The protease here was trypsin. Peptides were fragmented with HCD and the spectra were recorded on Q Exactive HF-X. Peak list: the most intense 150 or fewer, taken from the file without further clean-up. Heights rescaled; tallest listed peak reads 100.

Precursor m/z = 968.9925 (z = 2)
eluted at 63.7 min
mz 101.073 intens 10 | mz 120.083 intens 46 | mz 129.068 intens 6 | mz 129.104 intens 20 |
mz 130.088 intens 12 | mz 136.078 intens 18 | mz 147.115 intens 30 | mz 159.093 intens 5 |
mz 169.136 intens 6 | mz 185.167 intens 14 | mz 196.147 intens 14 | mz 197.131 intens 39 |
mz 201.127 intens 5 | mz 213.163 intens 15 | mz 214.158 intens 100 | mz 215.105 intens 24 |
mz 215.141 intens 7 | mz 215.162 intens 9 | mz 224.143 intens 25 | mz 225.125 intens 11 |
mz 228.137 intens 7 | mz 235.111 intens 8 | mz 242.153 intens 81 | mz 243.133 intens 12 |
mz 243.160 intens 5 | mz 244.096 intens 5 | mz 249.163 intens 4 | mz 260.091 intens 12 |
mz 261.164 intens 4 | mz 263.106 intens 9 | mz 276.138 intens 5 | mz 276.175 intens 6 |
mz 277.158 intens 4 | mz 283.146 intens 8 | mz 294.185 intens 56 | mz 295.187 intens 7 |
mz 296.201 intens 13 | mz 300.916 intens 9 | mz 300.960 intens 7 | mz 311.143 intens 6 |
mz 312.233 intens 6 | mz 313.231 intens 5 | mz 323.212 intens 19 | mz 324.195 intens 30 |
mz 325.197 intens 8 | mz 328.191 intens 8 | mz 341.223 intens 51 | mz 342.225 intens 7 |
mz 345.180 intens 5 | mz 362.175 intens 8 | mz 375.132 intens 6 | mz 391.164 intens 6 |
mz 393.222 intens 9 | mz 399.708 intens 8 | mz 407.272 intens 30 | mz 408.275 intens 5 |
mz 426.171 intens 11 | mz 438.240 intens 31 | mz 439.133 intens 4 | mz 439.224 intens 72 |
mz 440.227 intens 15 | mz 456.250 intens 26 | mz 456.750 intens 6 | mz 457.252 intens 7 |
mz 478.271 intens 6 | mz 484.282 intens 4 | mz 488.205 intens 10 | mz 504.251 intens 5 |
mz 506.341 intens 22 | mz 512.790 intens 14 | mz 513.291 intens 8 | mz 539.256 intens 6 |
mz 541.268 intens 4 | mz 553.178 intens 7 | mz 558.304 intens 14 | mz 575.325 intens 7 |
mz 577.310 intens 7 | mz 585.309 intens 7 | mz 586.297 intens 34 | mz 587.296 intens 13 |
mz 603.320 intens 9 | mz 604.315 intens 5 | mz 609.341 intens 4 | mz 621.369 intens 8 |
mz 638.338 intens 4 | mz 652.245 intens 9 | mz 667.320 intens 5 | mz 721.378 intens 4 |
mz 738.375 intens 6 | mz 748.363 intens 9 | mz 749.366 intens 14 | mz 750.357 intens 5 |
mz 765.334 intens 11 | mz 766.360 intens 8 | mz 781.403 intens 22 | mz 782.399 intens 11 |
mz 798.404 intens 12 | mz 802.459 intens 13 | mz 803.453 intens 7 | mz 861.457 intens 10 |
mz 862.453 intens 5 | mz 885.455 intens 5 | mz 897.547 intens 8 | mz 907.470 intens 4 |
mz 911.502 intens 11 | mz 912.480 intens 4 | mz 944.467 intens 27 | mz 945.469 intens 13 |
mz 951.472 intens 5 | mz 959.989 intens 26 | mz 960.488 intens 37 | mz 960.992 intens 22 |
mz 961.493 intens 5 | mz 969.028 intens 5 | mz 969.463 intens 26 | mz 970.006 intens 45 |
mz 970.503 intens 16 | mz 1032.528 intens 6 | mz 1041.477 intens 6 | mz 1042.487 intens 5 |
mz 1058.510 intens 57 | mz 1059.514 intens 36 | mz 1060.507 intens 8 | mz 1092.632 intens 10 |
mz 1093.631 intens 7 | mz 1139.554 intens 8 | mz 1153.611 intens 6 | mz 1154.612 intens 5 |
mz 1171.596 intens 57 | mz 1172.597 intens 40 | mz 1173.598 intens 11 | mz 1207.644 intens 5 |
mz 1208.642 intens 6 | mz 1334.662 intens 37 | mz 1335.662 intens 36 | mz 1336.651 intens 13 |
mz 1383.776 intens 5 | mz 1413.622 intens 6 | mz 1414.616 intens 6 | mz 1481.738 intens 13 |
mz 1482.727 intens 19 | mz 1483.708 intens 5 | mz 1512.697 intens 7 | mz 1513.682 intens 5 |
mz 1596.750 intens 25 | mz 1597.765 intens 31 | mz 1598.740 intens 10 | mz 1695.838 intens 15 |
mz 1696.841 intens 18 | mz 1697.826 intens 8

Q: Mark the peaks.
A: 147.115 is y1 +K; 294.185 is y2 +F; 407.272 is y3 +I; 506.341 is y4 +V; 621.369 is y5 +D; 781.403 is y6 +C(cam); 944.467 is y7 +Y; 1058.510 is y8 +N; 1171.596 is y9 +L; 586.297 is y9(2+); 1334.662 is y10 +Y; 1481.738 is y11 +F; 1596.750 is y12 +D; 1695.838 is y13 +V; 242.153 is b2 +QL; 341.223 is b3 +V; 456.250 is b4 +D; 603.320 is b5 +F; 129.104 is y1-H2O; 130.088 is y1-NH3; 276.175 is y2-H2O; 277.158 is y2-NH3; 1041.477 is y8-NH3; 224.143 is b2-H2O; 225.125 is b2-NH3; 323.212 is b3-H2O; 324.195 is b3-NH3; 438.240 is b4-H2O; 439.224 is b4-NH3; 585.309 is b5-H2O; 749.366 is b6-NH3; 861.457 is b7-H2O; 1139.554 is b9-NH3; 1413.622 is b11-H2O; 1414.616 is b11-NH3; 1512.697 is b12-H2O; 101.073 is a1; 214.158 is a2; 313.231 is a3; 575.325 is a5; 959.989 is precursor-H2O(2+); 960.488 is precursor-NH3(2+); 185.167 is int LV-CO; 213.163 is int LV; 215.105 is int VD; 228.137 is int LN; 235.111 is int DF-CO; 261.164 is int IF; 263.106 is int DF; 283.146 is int FY-CO; 311.143 is int FY; 328.191 is int LVD; 362.175 is int VDF; 426.171 is int DFY; 439.133 is int YC(cam)D; 539.256 is int DFYL; 553.178 is int NYC(cam)D; 120.083 is immonium F; 136.078 is immonium Y; 215.162 is a2+i; 295.187 is y2+i; 325.197 is b3-NH3+i; 342.225 is b3+i; 408.275 is y3+i; 440.227 is b4-NH3+i; 457.252 is b4+i; 862.453 is b7-H2O+i; 945.469 is y7+i; 960.992 is precursor-NH3(2+)+i; 961.493 is precursor-NH3(2+)+2i; 1042.487 is y8-NH3+i; 1059.514 is y8+i; 1172.597 is y9+i; 1173.598 is y9+2i; 1335.662 is y10+i; 1597.765 is y12+i; 1696.841 is y13+i

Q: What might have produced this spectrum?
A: QLVDFYLNYC(cam)DVIFK - 99%

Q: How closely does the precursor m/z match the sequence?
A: Theoretical m/z = 968.9793, thus error = +13.6 ppm.

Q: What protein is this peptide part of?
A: 6-phospho-beta-glucosidase (CKN69_05230, A0A7Z8CZN6, Carnobacterium divergens), residues 156 to 170; it is shared, with other genes numbering 2.

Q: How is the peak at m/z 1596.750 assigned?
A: That's y12 at m/z 1596.750, in other words the last 12 residues (DFYLNYCDVIFK), charge 1+.